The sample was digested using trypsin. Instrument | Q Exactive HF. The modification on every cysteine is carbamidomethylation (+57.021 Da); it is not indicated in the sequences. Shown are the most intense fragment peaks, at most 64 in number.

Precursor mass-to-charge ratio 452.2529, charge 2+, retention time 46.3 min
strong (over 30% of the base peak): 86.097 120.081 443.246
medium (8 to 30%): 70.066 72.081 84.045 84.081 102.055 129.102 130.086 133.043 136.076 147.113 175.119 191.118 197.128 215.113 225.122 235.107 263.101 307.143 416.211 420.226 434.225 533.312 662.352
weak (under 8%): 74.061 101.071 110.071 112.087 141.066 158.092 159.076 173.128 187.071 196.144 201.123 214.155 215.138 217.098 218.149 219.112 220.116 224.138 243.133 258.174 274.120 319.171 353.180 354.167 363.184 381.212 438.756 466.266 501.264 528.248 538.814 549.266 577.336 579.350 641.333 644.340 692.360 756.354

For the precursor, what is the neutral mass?
902.491 Da, i.e. (m/z − 1.00728) × 2.

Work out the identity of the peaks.
147.113,y1
307.143,y2
420.226,y3
533.312,y4
662.352,y5
129.102,y1-H2O
130.086,y1-NH3
644.340,y5-H2O
224.138,b2-H2O
225.122,b2-NH3
353.180,b3-H2O
354.167,b3-NH3
466.266,b4-H2O
579.350,b5-H2O
101.071,a1
214.155,a2
443.246,parent-H2O^2+
84.045,E-H2O immonium
84.081,K-NH3 immonium
86.097,L/I immonium
102.055,E immonium
133.043,C(cam) immonium

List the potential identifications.
QLELLCK
Posterior probability: 0.99
Other candidates: nothing close